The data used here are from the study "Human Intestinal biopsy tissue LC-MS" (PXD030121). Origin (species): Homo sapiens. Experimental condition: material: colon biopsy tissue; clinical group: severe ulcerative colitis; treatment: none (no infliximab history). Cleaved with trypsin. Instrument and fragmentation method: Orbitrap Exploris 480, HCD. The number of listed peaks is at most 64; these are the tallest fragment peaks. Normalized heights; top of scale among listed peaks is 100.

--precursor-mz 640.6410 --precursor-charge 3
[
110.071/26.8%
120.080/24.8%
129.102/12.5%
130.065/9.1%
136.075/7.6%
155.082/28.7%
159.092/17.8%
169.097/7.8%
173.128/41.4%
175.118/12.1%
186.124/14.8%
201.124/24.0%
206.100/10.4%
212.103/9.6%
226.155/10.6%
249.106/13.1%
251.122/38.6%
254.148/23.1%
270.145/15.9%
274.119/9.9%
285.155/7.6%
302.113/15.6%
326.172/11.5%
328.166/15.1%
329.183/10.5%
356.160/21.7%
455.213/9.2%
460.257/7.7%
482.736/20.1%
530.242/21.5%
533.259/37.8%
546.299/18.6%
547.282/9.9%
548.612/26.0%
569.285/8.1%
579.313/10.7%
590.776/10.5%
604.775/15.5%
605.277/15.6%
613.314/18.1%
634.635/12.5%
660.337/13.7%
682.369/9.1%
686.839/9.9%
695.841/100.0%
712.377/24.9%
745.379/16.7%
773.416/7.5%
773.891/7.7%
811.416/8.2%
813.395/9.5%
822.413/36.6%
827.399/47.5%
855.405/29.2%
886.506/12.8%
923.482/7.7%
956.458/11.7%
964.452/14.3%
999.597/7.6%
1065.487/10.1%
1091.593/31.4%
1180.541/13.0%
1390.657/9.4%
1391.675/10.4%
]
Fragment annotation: no assignments
Best candidate: unassigned
Neutral mass: 1918.901 Da